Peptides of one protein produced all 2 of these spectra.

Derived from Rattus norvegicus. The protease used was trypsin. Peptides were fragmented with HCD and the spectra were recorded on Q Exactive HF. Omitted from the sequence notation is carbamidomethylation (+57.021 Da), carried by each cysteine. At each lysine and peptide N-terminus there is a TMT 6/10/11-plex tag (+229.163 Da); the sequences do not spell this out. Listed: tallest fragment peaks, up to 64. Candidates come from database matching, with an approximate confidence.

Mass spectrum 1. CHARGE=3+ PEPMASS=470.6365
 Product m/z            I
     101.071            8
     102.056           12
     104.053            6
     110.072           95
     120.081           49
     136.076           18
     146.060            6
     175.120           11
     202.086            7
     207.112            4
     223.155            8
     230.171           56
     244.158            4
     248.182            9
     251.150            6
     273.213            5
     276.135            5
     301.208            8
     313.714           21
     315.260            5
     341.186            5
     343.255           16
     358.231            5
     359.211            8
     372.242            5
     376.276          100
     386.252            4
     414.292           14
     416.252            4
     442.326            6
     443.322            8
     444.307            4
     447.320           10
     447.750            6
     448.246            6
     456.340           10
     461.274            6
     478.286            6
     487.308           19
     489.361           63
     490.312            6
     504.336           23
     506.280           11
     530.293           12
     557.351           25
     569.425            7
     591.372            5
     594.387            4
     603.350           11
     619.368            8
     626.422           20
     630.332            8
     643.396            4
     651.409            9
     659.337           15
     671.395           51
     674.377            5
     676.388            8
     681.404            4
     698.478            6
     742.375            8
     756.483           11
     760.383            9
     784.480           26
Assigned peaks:
m/z 376.276: y1
m/z 489.361: y2
m/z 626.422: y3
m/z 313.714: y3++
m/z 343.255: b1
m/z 442.326: b2
m/z 557.351: b3
m/z 671.395: b4
m/z 784.480: b5
m/z 461.274: b6++
m/z 315.260: a1
m/z 643.396: a4
m/z 756.483: a5
m/z 223.155: internal IH-CO
m/z 251.150: internal IH
m/z 110.072: imm H
m/z 230.171: tag ion
Suggested sequence: LVDNIHIK
Chance of being right: 99%

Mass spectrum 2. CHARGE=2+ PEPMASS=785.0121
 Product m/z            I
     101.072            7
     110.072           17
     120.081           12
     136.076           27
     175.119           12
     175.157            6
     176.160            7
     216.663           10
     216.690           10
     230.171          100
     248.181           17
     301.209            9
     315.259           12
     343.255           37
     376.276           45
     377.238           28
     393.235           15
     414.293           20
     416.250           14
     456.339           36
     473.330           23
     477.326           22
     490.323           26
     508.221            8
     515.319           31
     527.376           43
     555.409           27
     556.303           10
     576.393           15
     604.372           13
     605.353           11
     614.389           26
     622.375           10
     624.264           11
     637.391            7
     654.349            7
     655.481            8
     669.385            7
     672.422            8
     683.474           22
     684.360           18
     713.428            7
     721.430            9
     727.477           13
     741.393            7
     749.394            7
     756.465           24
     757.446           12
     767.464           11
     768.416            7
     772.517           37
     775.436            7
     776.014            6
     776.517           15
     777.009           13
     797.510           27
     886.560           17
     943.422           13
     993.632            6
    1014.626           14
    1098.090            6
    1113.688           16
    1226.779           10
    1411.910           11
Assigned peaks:
m/z 376.276: y1
m/z 477.326: y2
m/z 576.393: y3
m/z 772.517: y5
m/z 886.560: y6
m/z 1014.626: y7
m/z 1113.688: y8
m/z 1226.779: y9
m/z 343.255: b1
m/z 456.339: b2
m/z 555.409: b3
m/z 683.474: b4
m/z 797.510: b5
m/z 993.632: b7
m/z 315.259: a1
m/z 776.014: precursor-H2O++
m/z 101.072: imm Q
m/z 230.171: tag ion
Suggested sequence: LIVQNPVVTK
Chance of being right: 99%

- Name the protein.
  Ubiquitin carboxyl-terminal hydrolase 34 (Usp34, A0A8I5ZVK3).